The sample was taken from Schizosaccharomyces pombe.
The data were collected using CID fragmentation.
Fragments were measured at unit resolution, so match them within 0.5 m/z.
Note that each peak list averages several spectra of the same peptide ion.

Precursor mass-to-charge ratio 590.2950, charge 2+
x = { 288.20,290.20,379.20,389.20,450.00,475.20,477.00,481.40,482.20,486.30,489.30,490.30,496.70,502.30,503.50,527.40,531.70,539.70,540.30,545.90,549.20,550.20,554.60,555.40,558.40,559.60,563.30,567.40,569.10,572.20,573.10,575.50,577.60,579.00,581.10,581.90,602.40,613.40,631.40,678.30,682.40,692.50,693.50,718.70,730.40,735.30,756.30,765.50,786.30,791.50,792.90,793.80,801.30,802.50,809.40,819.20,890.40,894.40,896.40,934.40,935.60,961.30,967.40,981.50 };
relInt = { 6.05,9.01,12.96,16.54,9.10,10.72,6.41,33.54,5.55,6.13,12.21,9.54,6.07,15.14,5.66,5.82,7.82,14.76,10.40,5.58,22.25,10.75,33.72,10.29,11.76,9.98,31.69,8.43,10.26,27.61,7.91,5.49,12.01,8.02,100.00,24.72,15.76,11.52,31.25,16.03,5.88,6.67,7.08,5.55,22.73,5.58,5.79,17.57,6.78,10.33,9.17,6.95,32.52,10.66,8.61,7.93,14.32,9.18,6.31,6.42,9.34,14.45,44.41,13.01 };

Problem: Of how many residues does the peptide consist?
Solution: Number of residues: 10.

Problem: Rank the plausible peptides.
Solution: AFC(cam)AVEIVDR
Certainty: confident

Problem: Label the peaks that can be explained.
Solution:
  290.20 y2
  389.20 y3
  502.30 y4
  631.40 y5
  730.40 y6
  801.30 y7
  481.40 y8^2
  554.60 y9^2
  379.20 b3
  549.20 b5
  678.30 b6
  791.50 b7
  890.40 b8
  581.10 prec-H2O^2
  550.20 b5 13C

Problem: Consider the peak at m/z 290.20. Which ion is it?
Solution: It is y2 at m/z 290.20: the last 2 residues (DR), charge 1+.

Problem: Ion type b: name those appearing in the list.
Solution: b3, b5, b6, b7 and b8.

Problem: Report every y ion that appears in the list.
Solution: y2, y3, y4, y5, y6, y7, y8 and y9.

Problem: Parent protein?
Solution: Ubiquitin conjugation factor E4 (ufd2, Q9HE05), residues 809 to 818.